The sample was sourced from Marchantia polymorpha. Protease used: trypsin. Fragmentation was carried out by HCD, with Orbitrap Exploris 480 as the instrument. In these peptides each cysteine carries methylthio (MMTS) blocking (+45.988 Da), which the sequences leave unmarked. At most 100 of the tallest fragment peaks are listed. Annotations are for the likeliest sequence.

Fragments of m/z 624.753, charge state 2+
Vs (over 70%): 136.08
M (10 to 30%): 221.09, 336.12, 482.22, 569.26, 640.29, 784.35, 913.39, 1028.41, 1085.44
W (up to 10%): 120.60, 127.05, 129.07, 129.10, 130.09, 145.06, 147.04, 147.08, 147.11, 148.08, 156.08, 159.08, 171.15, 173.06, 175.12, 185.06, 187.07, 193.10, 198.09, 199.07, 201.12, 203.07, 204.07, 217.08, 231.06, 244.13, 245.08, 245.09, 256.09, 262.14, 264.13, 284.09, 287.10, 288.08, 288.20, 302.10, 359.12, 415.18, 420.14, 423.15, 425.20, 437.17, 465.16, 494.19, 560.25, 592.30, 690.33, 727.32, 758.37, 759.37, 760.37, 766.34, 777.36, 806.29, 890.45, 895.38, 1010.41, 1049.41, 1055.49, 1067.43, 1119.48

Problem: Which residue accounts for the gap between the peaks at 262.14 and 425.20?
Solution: A difference of 163.06 is observed; it matches tyrosine (Y), residue mass 163.06.

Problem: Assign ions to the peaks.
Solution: 127.05 -> int GS-H2O | 129.10 -> y1-H2O | 130.09 -> y1-NH3 | 136.08 -> imm Y | 145.06 -> int GS | 147.11 -> y1 | 159.08 -> int SA | 173.06 -> int GD | 187.07 -> int EG | 193.10 -> a2 | 217.08 -> int DE-CO | 221.09 -> b2 | 244.13 -> y2-H2O | 245.08 -> int DE | 262.14 -> y2 | 284.09 -> int GDE-H2O | 302.10 -> int GDE | 336.12 -> b3 | 359.12 -> int GDEG | 423.15 -> int SGYD | 425.20 -> y3 | 437.17 -> a4 | 465.16 -> b4 | 482.22 -> y4 | 569.26 -> y5 | 640.29 -> y6 | 727.32 -> y7 | 766.34 -> y8-H2O | 784.35 -> y8 | 806.29 -> b9-H2O | 895.38 -> y9-H2O | 913.39 -> y9 | 1010.41 -> y10-H2O | 1028.41 -> y10 | 1067.43 -> y11-H2O | 1085.44 -> y11

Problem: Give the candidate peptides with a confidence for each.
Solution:
1) YGDEGSASGYDK | near certain